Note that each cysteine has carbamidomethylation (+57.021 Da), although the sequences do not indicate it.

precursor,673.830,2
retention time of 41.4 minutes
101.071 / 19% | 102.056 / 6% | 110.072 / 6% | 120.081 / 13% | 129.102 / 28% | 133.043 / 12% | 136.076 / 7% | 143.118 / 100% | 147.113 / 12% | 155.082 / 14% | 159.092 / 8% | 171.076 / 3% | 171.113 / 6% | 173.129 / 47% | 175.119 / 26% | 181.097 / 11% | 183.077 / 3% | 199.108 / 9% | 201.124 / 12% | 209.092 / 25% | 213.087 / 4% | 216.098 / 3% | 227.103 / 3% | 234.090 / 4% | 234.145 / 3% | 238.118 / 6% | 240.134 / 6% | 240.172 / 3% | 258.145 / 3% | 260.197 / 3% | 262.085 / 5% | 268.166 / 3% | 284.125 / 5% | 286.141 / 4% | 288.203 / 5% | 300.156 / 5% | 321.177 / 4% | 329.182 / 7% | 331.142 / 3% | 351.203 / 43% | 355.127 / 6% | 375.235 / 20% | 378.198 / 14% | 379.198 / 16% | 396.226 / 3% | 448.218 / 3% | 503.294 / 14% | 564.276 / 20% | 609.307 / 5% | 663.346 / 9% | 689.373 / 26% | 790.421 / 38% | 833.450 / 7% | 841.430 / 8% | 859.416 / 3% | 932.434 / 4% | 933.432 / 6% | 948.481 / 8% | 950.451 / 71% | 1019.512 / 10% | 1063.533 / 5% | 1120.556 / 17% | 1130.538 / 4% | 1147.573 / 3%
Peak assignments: 175.119 y1 | 288.203 y2 | 375.235 y3 | 503.294 y4 | 689.373 y5 | 790.421 y6 | 950.451 y7 | 1063.533 y8 | 1120.556 y9 | 609.307 y10++ | 227.103 b2 | 284.125 b3 | 932.434 y7-H2O | 933.432 y7-NH3 | 209.092 b2-H2O | 379.198 b4-H2O | 102.056 a1 | 199.108 a2 | 268.166 int. PGI | 329.182 int. QSL | 331.142 int. GIC | 101.071 imm(Q) | 133.043 imm(C(cam)) | 159.092 imm(W)
Candidates: {"EPGICTWQSLR": "99%"}
PTMs: only the fixed ones | Monoisotopic mass: 1345.6449 Da | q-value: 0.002 | Protein match: Metalloproteinase inhibitor 1 (TIMP1, P81546) | Order not shown by the fragments: none

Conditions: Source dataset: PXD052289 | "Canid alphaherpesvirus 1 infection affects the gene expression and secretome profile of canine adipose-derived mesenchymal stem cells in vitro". Organism of origin: Canis lupus familiaris. Sample details: material: secretome (conditioned medium) of adipose-derived mesenchymal stem cells; medium: DMEM low glucose. Enzyme: trypsin. Spectra from Q Exactive Plus.